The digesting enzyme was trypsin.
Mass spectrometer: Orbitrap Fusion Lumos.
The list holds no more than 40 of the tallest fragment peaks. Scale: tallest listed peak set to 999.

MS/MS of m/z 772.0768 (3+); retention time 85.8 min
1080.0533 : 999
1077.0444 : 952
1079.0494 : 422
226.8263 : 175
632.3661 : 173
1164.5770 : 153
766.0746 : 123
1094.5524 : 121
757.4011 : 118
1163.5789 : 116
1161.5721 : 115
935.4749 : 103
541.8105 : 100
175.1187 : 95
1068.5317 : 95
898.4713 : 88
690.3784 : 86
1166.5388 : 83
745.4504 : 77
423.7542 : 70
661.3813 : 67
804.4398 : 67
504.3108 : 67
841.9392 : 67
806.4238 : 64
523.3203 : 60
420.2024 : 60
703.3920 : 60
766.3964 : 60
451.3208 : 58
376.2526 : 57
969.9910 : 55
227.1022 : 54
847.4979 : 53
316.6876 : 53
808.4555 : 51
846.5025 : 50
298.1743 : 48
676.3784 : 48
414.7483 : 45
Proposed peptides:
1. [TMTpro]-AQQLTLTAPEMTALVGGMR with a sodium ion in place of a proton (+21.982 Da); the site is not settled - 90%
Precursor neutral mass: 2313.209 Da
Interpreted peaks:
1080.0533 : 999 [none]
1077.0444 : 952 [none]
1079.0494 : 422 [none]
226.8263 : 175 [none]
632.3661 : 173 [b3]
1164.5770 : 153 [none]
766.0746 : 123 [precursor-H2O+++]
1094.5524 : 121 [none]
757.4011 : 118 [none]
1163.5789 : 116 [none]
1161.5721 : 115 [none]
935.4749 : 103 [y9]
541.8105 : 100 [none]
175.1187 : 95 [y1]
1068.5317 : 95 [none]
898.4713 : 88 [none]
690.3784 : 86 [none]
1166.5388 : 83 [y11-NH3]
745.4504 : 77 [b4]
423.7542 : 70 [none]
661.3813 : 67 [none]
804.4398 : 67 [y8]
504.3108 : 67 [b2]
841.9392 : 67 [y16++]
806.4238 : 64 [none]
523.3203 : 60 [none]
420.2024 : 60 [y4]
703.3920 : 60 [y7]
766.3964 : 60 [precursor-NH3+++]
451.3208 : 58 [none]
376.2526 : 57 [b1]
969.9910 : 55 [y18++]
227.1022 : 54 [none]
847.4979 : 53 [none]
316.6876 : 53 [none]
808.4555 : 51 [none]
846.5025 : 50 [b5]
298.1743 : 48 [none]
676.3784 : 48 [none]
414.7483 : 45 [none]